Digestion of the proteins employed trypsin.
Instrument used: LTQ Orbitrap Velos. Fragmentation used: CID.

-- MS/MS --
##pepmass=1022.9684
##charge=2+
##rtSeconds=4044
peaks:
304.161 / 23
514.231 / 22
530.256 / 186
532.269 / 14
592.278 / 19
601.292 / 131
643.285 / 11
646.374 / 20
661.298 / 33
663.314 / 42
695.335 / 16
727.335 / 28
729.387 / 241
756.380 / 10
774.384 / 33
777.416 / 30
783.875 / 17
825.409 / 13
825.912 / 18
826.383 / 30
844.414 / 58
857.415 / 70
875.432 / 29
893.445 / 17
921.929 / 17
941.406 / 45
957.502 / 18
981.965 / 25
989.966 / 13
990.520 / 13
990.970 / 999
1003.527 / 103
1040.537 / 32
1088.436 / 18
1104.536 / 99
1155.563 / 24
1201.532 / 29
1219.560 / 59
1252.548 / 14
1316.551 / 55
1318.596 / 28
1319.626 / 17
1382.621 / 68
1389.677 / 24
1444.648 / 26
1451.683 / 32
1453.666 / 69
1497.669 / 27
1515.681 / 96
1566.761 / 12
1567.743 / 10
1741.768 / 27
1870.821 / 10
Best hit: MAEFLAYDM[Oxidation]IDKAPEER
Est. probability: 99%
Not ruled out: -
Modifications: oxidation on M9
Formula: C89H137N21O30S2
Calculated mass: 2043.9282 Da
Precursor error: -2.9 ppm
Bond coverage: 14 of 16
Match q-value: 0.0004
Observed mass: 2043.922 Da
Stretches of unproven order: M1-A2, P14-E15
Peak identities:
  990.970 parent-CH4SO²⁺
  729.387 y6
  530.256 y4
  601.292 y5
  1104.536 y9
  1515.681 b13
  857.415 y14²⁺
  1453.666 y12
  1382.621 y11
  1219.560 y10
  844.414 y7
  1316.551 b11
  941.406 b8
  663.314 b6
  1451.683 b13-CH4SO
  1040.537 y9-CH4SO
  826.383 b7
  1201.532 b10
  727.335 y12²⁺
  1497.669 b13-H2O
  1741.768 b15
  1444.648 b12
  1155.563 y10-CH4SO
  304.161 y2
  592.278 b5
  1088.436 b9
  957.502 y8
  825.912 y14-CH4SO²⁺ iso1
  921.929 y15²⁺
  783.875 y13²⁺
  695.335 y12-CH4SO²⁺
  1252.548 b11-CH4SO
  825.409 y14-CH4SO²⁺
  1870.821 b16